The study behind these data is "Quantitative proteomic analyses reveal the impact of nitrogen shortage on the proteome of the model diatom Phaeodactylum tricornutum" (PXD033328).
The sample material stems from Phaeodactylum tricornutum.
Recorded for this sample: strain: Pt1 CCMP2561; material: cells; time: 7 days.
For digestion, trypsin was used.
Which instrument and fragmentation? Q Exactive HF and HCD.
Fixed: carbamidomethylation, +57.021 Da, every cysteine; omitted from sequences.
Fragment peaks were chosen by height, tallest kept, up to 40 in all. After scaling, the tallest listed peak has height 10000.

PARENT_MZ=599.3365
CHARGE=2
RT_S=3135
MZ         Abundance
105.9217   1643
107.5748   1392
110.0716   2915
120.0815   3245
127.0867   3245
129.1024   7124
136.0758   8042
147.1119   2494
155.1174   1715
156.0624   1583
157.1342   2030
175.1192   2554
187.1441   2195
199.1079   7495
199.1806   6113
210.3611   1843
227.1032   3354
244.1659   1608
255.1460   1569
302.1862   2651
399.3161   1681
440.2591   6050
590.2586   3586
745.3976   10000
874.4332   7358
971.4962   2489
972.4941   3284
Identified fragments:
175.1192	y1 +R
440.2591	y4 +PAP
745.3976	y7 +GFT
874.4332	y8 +E
971.4962	y9 +P
255.1460	y2-NH3
199.1806	a2
120.0815	immonium F
Rank 1: LLPEGFTPAPR
Confidence: confident, 99%
PTMs: none
Molecular formula: C56H88N14O15
Precursor error: +2.6 ppm
Backbone bonds with an ion: 5 of 10
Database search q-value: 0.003
Source protein: Ribosomal protein L46 N-terminal domain-containing protein (PTTT1_LOCUS40900, A0A8J9X747)
Protein positions: 184-194
Measured neutral mass: 1196.658 Da